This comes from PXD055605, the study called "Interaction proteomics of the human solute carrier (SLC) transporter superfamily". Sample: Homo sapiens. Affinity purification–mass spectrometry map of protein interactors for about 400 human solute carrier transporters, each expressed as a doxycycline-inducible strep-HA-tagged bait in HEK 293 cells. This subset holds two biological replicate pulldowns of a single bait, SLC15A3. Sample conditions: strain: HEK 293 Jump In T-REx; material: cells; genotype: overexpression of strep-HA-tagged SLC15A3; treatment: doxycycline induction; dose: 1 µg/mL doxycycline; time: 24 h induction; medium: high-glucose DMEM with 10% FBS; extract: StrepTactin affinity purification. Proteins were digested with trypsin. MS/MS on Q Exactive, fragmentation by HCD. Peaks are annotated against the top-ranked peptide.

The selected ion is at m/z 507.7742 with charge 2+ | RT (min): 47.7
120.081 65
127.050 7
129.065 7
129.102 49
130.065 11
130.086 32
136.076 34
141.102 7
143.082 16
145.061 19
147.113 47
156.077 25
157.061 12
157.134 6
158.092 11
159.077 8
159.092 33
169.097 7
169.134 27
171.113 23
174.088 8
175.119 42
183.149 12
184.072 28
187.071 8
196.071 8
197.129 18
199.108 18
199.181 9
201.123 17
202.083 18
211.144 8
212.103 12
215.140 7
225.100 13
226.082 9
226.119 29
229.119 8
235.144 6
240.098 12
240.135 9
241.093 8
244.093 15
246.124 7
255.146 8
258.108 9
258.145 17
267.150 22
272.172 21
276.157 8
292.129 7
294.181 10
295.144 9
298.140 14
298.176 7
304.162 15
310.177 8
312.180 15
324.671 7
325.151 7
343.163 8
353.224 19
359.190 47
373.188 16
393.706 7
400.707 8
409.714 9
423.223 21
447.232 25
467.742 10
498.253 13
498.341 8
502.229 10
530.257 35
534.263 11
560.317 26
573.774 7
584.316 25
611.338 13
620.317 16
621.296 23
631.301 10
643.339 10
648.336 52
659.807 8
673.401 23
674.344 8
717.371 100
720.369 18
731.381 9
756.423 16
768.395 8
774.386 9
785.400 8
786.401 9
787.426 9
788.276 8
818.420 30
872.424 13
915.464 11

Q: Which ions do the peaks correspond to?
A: 175.119 -> y1 | 620.317 -> y5 | 717.371 -> y6 | 359.190 -> y6²⁺ | 818.420 -> y7 | 409.714 -> y7²⁺ | 915.464 -> y8 | 197.129 -> b2 | 298.176 -> b3 | 158.092 -> y1-NH3 | 400.707 -> y7-H2O²⁺ | 169.134 -> a2

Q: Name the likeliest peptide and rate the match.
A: VPTPLC[+57.0215]TAR
Confidence: 0.95
Not ruled out: none found

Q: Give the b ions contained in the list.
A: b2 and b3.

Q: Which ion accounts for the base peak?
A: The peak at m/z 717.371 is y6: the last 6 residues (PLCTAR), charge 1+.

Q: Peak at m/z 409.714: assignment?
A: m/z 409.714 represents y7²⁺, namely the last 7 residues (TPLCTAR), charge 2+.

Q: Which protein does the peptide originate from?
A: ATP-sensitive inward rectifier potassium channel 11 (KCNJ11, Q14654), residues 339 to 347.